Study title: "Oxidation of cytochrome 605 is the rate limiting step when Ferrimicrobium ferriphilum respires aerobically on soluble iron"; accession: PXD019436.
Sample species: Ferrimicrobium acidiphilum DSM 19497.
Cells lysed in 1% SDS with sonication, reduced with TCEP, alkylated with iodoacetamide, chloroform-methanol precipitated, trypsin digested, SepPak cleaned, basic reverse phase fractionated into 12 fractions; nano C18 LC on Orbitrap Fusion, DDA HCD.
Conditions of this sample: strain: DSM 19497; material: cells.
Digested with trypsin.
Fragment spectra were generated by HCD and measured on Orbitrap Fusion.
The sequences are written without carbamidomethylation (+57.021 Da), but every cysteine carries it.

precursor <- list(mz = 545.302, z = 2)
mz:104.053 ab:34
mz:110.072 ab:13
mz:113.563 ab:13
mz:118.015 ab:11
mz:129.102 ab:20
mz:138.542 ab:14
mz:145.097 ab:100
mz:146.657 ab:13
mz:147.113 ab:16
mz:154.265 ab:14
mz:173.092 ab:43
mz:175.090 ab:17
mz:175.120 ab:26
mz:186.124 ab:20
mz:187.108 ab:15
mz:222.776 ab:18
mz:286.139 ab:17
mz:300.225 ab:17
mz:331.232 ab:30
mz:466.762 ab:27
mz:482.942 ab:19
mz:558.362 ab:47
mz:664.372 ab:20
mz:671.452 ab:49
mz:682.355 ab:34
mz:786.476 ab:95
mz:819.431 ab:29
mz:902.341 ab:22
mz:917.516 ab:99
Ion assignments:
147.11 → y1
331.23 → y3
558.36 → y6
671.45 → y7
786.48 → y8
917.52 → y9
173.09 → b2
129.10 → y1-H2O
145.10 → a2
286.14 → internal-DLG
104.05 → imm. M
Match: TAMDLGAVAIK
Match confidence: confident, 99%
Matched intensity: 62%
Bonds covered: 6 of 10
Protein match: Probable acetyl-CoA acetyltransferase (FEAC_16510, A0A0D8FTW0)
Protein positions: 25-35
Organism: Ferrimicrobium acidiphilum
Precursor neutral mass: 1088.589 Da
Cleavage: one end was not made by the enzyme